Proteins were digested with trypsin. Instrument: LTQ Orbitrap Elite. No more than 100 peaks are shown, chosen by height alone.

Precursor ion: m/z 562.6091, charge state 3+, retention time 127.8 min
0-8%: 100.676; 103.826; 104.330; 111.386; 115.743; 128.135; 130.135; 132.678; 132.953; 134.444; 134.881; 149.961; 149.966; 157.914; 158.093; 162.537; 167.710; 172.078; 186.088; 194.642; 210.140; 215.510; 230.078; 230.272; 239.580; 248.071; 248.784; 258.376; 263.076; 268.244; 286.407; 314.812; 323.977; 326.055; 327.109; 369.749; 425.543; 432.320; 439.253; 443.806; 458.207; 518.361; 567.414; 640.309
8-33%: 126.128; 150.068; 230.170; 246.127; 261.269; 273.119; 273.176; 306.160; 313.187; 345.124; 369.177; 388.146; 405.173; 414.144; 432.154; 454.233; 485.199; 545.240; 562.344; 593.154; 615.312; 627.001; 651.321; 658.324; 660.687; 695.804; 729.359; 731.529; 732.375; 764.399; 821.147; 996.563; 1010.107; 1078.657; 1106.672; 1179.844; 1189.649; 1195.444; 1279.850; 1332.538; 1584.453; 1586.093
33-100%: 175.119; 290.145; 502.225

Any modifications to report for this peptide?
Yes, modified as follows: carbamidomethylation on C4.

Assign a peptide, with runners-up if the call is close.
SPSC[Carbamidomethyl]LLADNILPDDR
Match probability: 0.99

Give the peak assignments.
{"126.128": "tag reporter", "128.135": "tag reporter", "130.135": "tag reporter", "158.093": "y1-NH3", "175.119": "y1", "230.078": "internal DN", "248.071": "internal SC[Carbamidomethyl]", "273.119": "y2-NH3", "290.145": "y2", "327.109": "internal PSC[Carbamidomethyl]-H2O", "345.124": "internal PSC[Carbamidomethyl]", "388.146": "y3-NH3", "405.173": "y3", "414.144": "b4-H2O", "432.154": "b4", "439.253": "internal ILPD", "458.207": "internal PSC[Carbamidomethyl]L", "485.199": "y4-NH3", "502.225": "y4", "545.240": "b5", "615.312": "y5", "640.309": "b6-H2O", "658.324": "b6", "729.359": "b7"}

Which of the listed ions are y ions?
y1, y2, y3, y4 and y5.

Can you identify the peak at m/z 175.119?
m/z 175.119, ion y1, the last residue (R), charge 1+.